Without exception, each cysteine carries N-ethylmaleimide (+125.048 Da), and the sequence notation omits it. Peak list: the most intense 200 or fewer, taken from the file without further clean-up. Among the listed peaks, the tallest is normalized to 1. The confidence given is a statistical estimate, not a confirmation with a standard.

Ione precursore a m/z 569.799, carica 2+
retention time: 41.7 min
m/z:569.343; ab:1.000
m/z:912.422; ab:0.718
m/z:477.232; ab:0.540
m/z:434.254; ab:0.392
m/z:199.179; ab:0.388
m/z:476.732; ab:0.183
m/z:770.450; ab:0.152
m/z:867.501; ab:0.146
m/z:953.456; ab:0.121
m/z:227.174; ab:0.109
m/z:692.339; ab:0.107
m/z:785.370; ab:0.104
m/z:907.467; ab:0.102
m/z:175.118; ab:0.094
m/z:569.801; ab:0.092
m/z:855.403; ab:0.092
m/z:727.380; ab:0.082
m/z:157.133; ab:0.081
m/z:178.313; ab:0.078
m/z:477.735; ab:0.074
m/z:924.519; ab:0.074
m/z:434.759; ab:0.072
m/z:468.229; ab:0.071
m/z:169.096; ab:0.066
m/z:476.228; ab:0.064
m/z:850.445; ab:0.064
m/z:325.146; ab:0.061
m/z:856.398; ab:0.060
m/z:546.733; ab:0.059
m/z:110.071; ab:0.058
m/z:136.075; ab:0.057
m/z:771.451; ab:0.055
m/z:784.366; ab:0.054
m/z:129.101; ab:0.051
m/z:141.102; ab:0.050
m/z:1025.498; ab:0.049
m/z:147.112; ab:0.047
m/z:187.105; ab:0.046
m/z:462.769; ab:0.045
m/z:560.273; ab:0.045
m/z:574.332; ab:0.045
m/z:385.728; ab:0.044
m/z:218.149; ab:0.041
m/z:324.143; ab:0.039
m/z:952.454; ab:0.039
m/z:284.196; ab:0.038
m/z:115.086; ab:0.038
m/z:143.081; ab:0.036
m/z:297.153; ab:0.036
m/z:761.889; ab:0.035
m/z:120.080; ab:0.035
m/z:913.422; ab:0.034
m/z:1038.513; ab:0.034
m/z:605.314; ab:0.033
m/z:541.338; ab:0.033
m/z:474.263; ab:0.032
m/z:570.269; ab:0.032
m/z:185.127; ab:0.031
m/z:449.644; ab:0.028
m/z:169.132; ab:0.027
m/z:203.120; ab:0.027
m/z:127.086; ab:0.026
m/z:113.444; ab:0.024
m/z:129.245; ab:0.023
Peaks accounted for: y1 +K (147.112); y2 +A (218.149); y5 +QGA (474.263); y6 +M (605.314); y7 +S (692.339); y8 +Y (855.403); y9 +G (912.422); y10 +I (1025.498); b2 +LI (227.174); b3 +G (284.196); y1-H2O (129.101); a2 (199.179); prec++ (569.801); immonium Y (136.075); y9 M+1 (913.422)
Leading candidate: LIGYSMQGAAK (confidence 99%)
PTMs: none | Bond coverage: 8 of 10 | Measured neutral mass: 1137.583 Da | Peptide ends: one end was not made by the enzyme | Residues whose order the peaks leave open: Q7-A9

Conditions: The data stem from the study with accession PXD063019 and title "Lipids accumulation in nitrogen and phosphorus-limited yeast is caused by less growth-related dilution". Organisms in this study: Yarrowia lipolytica and Rhodotorula toruloides. Sample details: strain: IFO0880; material: cells; method: label-free data-dependent acquisition, Orbitrap Fusion Lumos. The digesting enzyme was trypsin. Fragmentation was done with HCD.